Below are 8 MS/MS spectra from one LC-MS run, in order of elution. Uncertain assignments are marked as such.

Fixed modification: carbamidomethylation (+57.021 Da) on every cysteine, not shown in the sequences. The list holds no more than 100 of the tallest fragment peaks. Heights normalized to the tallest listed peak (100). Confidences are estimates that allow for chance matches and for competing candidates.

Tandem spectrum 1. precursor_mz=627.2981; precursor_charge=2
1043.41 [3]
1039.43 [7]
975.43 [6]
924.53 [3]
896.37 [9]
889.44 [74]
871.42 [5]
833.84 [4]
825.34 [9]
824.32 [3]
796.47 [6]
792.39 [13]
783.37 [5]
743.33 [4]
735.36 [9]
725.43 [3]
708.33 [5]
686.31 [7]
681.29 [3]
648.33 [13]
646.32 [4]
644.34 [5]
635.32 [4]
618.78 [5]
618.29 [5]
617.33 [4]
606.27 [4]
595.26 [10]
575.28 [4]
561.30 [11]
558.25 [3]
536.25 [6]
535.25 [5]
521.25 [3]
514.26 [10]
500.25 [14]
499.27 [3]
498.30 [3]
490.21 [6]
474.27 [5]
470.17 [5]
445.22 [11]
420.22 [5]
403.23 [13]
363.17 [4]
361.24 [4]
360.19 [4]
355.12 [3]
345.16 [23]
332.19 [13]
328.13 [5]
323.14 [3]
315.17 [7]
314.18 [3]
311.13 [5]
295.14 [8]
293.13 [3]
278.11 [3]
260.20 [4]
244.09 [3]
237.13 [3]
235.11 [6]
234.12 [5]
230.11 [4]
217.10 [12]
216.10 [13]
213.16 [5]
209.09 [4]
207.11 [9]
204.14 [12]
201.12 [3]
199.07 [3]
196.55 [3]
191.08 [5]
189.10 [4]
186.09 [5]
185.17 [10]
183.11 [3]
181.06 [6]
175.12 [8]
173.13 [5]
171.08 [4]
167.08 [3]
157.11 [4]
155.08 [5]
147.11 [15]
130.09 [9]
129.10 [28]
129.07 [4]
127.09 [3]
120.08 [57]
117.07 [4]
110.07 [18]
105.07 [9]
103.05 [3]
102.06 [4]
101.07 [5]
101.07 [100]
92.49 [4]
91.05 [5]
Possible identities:
* FSQPGSSSAAQGK as its M+2 isotope (strong)
Theoretical neutral mass: 1250.5891 Da
Bond coverage: 11 of 12
Order not fixed by the main ion series: F1-S2
Fragment ions:
101.07	immonium Q
120.08	immonium F
129.10	y1-H2O
130.09	y1-NH3
147.11	y1
204.14	y2
207.11	a2
217.10	b2-H2O
230.11	int SAA
235.11	b2
314.18	y3-H2O
315.17	y3-NH3
332.19	y3
345.16	b3-H2O
363.17	b3
403.23	y4
445.22	y10++
474.27	y5
500.25	y11-H2O++
561.30	y6
648.33	y7
735.36	y8
792.39	y9
871.42	y10-H2O
889.44	y10

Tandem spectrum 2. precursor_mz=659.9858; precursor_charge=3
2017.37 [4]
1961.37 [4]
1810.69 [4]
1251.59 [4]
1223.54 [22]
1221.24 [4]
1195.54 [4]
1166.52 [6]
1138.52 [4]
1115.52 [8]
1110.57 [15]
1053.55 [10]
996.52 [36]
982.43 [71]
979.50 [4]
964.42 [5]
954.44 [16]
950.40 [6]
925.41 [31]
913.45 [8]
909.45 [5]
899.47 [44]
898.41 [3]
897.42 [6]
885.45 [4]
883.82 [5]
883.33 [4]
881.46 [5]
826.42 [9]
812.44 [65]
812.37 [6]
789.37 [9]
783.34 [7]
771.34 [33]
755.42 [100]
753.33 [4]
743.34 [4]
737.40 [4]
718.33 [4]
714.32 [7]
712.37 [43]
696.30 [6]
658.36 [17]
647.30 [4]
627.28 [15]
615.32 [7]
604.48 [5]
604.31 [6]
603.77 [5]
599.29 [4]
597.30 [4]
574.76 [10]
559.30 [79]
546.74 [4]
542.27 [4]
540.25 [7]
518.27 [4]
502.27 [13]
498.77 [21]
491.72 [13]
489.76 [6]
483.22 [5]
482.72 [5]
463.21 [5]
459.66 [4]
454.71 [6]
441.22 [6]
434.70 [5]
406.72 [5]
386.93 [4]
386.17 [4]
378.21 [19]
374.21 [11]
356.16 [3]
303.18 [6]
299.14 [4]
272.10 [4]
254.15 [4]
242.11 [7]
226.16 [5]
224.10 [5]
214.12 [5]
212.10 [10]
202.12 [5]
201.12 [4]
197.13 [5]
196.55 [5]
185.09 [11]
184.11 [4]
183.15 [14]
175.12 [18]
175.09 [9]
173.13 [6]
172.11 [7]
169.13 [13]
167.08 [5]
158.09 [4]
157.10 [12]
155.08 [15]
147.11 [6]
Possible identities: no reliable match

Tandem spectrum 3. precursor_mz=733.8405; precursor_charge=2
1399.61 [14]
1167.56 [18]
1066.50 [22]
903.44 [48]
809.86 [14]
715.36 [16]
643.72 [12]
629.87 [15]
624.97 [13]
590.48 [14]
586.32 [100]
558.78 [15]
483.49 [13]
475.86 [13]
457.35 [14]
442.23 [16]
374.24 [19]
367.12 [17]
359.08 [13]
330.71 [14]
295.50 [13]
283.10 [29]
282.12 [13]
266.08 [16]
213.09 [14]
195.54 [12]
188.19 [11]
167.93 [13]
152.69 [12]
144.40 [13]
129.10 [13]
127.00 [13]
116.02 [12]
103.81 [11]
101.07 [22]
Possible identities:
* NGQTYSTEPN(deam)NLK (strong)
Theoretical neutral mass: 1465.6685 Da
Bond coverage: 6 of 12
Order not fixed by the main ion series: N1-Q3, S6-T7, P9-N10, N11-K13
Fragment ions:
101.07	immonium Q
129.10	y1-H2O
213.09	int PN(deam)
282.12	b3-H2O
283.10	b3-NH3
374.24	y3
586.32	y5
715.36	y6
903.44	y8
1066.50	y9
1167.56	y10

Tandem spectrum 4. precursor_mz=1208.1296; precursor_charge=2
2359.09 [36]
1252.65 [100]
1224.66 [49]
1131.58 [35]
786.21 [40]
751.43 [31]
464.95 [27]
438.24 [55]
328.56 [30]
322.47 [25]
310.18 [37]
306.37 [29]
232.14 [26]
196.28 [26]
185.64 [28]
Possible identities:
* VVGGEVARPNSWPWQISLQYK as its M+1 isotope (very weak)
* VVGGEVARPNSWPWQ(deam)ISLQYK (very weak)
Deamidation and a 13C precursor both add about 1 Da.
Fragment ions, assuming the first:
310.18	y2
438.24	y3
751.43	y6
1224.66	a12
1252.65	b12

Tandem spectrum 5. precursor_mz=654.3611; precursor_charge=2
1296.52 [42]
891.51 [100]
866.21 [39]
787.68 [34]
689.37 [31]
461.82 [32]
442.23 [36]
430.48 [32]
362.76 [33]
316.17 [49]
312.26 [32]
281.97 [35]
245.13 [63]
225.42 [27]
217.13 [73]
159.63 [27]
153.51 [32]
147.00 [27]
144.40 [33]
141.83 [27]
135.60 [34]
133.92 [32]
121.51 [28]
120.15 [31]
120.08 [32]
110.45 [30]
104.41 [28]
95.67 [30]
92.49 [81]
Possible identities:
* PFATPLVYFPR (weak)
Fragment ions:
120.08	immonium F
217.13	a2
245.13	b2
316.17	b3
891.51	y7

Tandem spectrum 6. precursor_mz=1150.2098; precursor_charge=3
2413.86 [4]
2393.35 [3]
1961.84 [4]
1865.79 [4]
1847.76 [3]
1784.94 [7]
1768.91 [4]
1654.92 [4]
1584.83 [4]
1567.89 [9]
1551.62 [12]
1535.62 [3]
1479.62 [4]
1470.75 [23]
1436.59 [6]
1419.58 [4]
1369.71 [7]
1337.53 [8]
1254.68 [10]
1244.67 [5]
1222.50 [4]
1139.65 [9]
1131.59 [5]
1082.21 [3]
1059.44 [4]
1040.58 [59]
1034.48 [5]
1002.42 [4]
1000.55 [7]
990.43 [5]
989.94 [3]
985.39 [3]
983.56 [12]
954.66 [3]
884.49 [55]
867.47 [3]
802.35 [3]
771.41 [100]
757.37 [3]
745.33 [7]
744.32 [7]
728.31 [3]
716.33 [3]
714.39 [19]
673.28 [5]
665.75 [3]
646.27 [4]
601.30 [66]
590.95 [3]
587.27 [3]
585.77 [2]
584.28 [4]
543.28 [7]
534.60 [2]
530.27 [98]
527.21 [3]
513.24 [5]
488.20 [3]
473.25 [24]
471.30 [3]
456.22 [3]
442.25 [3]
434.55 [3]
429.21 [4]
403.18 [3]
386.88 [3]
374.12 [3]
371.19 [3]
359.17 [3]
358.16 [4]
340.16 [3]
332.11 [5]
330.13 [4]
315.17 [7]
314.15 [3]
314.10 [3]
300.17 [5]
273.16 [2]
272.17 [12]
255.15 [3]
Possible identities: no peptide assigned

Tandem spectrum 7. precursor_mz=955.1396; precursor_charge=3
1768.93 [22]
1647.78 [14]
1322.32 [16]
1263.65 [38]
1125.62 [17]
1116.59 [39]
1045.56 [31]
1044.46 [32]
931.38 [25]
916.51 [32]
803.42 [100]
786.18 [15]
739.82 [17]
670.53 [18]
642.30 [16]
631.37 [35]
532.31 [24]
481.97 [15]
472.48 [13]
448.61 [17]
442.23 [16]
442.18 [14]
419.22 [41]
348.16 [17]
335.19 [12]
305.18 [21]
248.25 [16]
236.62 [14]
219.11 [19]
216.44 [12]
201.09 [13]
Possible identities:
* EGAMAEAGDVILSGAEVFAELGDVINGTK (strong)
Theoretical neutral mass: 2862.3957 Da
Bond coverage: 11 of 28
Order not fixed by the main ion series: E1-V10, L12-V17, G22-D23, G27-K29
Fragment ions:
201.09	int AE
219.11	int FA
305.18	y3
348.16	int FAE
419.22	y4
442.18	b5-H2O
442.23	int DVIN
532.31	y5
631.37	y6
803.42	y8
916.51	y9
931.38	b10
1044.46	b11
1045.56	y10
1116.59	y11
1263.65	y12

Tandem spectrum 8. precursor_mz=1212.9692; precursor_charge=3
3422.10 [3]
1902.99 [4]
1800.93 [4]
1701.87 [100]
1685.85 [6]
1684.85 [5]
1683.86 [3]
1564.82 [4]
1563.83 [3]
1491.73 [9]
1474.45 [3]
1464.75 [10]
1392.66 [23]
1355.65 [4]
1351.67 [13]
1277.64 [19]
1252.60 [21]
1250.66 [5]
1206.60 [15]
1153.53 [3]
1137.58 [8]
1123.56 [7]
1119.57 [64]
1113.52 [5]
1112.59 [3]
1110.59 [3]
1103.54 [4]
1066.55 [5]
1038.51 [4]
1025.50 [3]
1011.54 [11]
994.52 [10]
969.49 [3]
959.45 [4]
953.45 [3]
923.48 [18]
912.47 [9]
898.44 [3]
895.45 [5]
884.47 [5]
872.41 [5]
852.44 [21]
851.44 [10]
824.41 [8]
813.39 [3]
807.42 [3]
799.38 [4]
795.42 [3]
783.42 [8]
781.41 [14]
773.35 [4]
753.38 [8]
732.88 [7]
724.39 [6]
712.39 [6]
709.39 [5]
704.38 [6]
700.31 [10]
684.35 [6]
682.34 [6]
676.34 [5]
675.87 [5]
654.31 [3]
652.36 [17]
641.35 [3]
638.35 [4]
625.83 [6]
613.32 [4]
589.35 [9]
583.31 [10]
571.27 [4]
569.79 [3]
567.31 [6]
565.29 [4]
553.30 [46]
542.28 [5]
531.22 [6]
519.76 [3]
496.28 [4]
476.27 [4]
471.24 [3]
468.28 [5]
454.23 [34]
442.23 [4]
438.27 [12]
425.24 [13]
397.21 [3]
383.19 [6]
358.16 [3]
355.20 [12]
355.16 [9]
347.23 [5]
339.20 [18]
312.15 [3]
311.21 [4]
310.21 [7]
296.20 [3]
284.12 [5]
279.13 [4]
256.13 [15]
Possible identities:
* VDPAAVVEAAAEEVLVTATVPLVDASPGNFDLEVTK (moderate)
Fragment ions:
256.13	int ASP
284.12	int DPA
310.21	int VPL
312.15	b3
339.20	int PAAV
347.23	y3
355.16	int DPAA
355.20	a4
358.16	int EEV
383.19	b4
425.24	int PLVD
438.27	int PAAVV
454.23	b5
471.24	int EEVL
476.27	y4
496.28	int PLVDA
531.22	int PGNFD
553.30	b6
567.31	int PAAVVE
583.31	int PLVDAS
589.35	y5
652.36	b7
704.38	y6
781.41	b8
851.44	y7
852.44	b9
923.48	b10
994.52	b11
1119.57	y10
1123.56	b12
1206.60	y11
1252.60	b13
1277.64	y12
1351.67	b14
1392.66	y13
1464.75	b15
1491.73	y14
1563.83	b16
1564.82	b16 M+1
1683.86	y16-H2O
1684.85	y16-NH3
1685.85	y16-NH3 M+1
1701.87	y16
1800.93	y17

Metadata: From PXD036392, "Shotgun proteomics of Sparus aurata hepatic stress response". The biological material was derived from Sparus aurata. Sample conditions: material: liver; trial: hypoxia; time: 48 h. Digestion was done with trypsin. Instrument: Q Exactive.